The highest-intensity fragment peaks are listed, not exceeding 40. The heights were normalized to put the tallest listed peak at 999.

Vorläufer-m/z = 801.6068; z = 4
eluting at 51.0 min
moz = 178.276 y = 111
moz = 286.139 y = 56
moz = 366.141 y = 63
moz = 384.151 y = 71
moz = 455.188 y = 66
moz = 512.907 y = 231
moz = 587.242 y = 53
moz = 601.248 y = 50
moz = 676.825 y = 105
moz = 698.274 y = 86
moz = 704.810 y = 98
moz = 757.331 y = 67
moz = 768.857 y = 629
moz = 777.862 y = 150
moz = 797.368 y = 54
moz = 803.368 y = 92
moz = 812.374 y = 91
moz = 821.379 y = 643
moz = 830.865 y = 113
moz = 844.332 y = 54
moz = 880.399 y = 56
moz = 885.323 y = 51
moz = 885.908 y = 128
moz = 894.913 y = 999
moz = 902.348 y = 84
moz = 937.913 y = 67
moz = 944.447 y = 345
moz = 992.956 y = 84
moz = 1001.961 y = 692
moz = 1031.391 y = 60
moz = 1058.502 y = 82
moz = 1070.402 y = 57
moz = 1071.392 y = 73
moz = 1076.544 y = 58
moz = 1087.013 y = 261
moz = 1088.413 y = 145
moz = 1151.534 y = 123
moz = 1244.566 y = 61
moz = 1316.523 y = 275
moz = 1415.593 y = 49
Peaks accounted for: 676.825: y(10)++, 777.862: y(11)++ +W(ox), 821.379: y(12)++ +S, 894.913: y(13)++ +F, 944.447: y(14)++ +V, 1001.961: y(15)++ +D, 1058.502: y(16)++ +L, 1087.013: y(17)++ +G, 1151.534: y(18)++ +E, 1244.566: y(20)++ +GE, 587.242: b(6), 902.348: b(9) +EGE, 1031.391: b(10) +E, 1088.413: b(11) +G, 1316.523: b(13) +LD, 1415.593: b(14) +V, 768.857: y(11)-H2O++, 812.374: y(12)-H2O++, 885.908: y(13)-H2O++, 992.956: y(15)-H2O++, 384.151: b(4)-H2O, 455.188: b(5)-H2O, 698.274: b(7)-H2O, 885.323: b(9)-NH3, 1070.402: b(11)-H2O, 1071.392: b(11)-NH3, 286.139: int. GLD
Best hit: EGNTANEGEEGLDVFSW(ox)TEEEEREFRK - possible, 40%
Precursor neutral mass: 3202.398 Da

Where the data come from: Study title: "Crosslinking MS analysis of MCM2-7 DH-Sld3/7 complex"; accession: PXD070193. Origin (species): Saccharomyces cerevisiae. Sample conditions: run type: fraction series; material: purified MCM2-7 double hexamer-Sld3/Sld7 protein complex; treatment: BS3 crosslinking; dose: 5 mM BS3; extract: tryptic peptides, size exclusion enriched crosslinked peptides; fraction: SEC fraction 8. The proteins had been digested by trypsin. Tandem mass spectra were obtained on Orbitrap Fusion Lumos.